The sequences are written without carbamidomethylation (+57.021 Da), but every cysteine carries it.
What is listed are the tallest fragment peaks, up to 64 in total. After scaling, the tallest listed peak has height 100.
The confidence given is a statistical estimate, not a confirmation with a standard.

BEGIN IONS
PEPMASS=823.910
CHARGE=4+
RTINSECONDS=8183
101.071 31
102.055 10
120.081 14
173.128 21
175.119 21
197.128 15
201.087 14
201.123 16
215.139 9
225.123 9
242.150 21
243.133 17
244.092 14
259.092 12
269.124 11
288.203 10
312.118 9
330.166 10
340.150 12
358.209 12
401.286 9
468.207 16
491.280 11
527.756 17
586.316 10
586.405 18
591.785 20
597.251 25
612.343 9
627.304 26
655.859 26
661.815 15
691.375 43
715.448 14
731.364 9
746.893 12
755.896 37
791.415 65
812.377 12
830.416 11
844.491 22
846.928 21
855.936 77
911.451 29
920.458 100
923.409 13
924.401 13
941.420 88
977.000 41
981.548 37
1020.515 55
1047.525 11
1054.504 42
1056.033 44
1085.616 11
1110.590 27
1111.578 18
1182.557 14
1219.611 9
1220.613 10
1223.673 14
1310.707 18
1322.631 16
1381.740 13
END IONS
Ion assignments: {"175.12": "y1", "288.20": "y2", "401.29": "y3", "586.41": "y5", "715.45": "y6", "844.49": "y7", "981.55": "y8", "491.28": "y8^2", "1110.59": "y9", "1223.67": "y10", "612.34": "y10^2", "1310.71": "y11", "655.86": "y11^2", "1381.74": "y12", "691.38": "y12^2", "755.90": "y13^2", "791.42": "y14^2", "855.94": "y15^2", "920.46": "y16^2", "977.00": "y17^2", "1020.52": "y18^2", "1056.03": "y19^2", "225.12": "b2", "340.15": "b3", "468.21": "b4", "597.25": "b5", "812.38": "b7", "941.42": "b8", "1054.50": "b9", "527.76": "b9^2", "1182.56": "b10", "591.79": "b10^2", "627.30": "b11^2", "746.89": "y13-H2O^2", "846.93": "y15-H2O^2", "911.45": "y16-H2O^2", "1047.53": "y19-NH3^2", "923.41": "b8-H2O", "924.40": "b8-NH3", "1322.63": "b12-H2O", "661.82": "b12-H2O^2", "197.13": "a2", "173.13": "internal SL-CO", "201.09": "internal EA", "201.12": "internal SL", "215.14": "internal EL-CO", "242.15": "internal LQ", "243.13": "internal EL", "244.09": "internal DQ", "259.09": "internal EE", "330.17": "internal SEL", "101.07": "immonium Q", "102.06": "immonium E"}
Proposed peptides:
1. [-17.0265]-QIDQEKSELQASLEEAEASLEHEEGKILR: 99%
Chemical formula: C139H226N38O54; Protein: Myosin-4 (Myh4, Q5SX39); Position in protein: 1536-1564; Species: Mus musculus; Precursor neutral mass: 3291.611 Da; Order taken from the database: Q1-I2, K6-S7, G25-K26

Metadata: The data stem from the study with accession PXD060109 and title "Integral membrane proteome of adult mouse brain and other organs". Species of origin: Mus musculus. The sample: genotype: wild type; material: skeletal muscle; extract: integral membrane fraction (carbonate-extracted); time: adult. The digestion used trypsin.